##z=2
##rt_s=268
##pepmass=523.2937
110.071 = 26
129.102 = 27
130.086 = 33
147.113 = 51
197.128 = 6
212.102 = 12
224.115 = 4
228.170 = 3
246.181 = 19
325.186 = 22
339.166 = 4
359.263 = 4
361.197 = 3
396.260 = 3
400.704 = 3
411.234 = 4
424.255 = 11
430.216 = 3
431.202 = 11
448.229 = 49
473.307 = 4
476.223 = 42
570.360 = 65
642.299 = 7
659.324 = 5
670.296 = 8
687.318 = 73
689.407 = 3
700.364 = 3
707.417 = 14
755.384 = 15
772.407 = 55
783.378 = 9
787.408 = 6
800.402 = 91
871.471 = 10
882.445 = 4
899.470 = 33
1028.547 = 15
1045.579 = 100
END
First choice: [Gln->pyro-Glu]-QLNHPNIVK
Confidence in the match: favoured, 75%
Alternative assignments: none close
Observed mass: 1044.573 Da
Interpreted peaks: 110.071 = imm(H); 129.102 = y1-H2O; 130.086 = y1-NH3; 147.113 = y1; 197.128 = a2; 212.102 = internal PN; 228.170 = y2-H2O; 246.181 = y2; 325.186 = internal PNI; 339.166 = b3; 359.263 = y3; 400.704 = b7^2+; 411.234 = y7^2+; 424.255 = internal PNIV; 448.229 = a4; 473.307 = y4; 476.223 = b4; 570.360 = y5; 659.324 = a6; 670.296 = b6-NH3; 687.318 = b6; 707.417 = y6; 772.407 = a7; 783.378 = b7-NH3; 800.402 = b7; 871.471 = a8; 882.445 = b8-NH3; 899.470 = b8; 1045.579 = parent

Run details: Proteolysis was carried out with trypsin. The instrument was Orbitrap Fusion Lumos.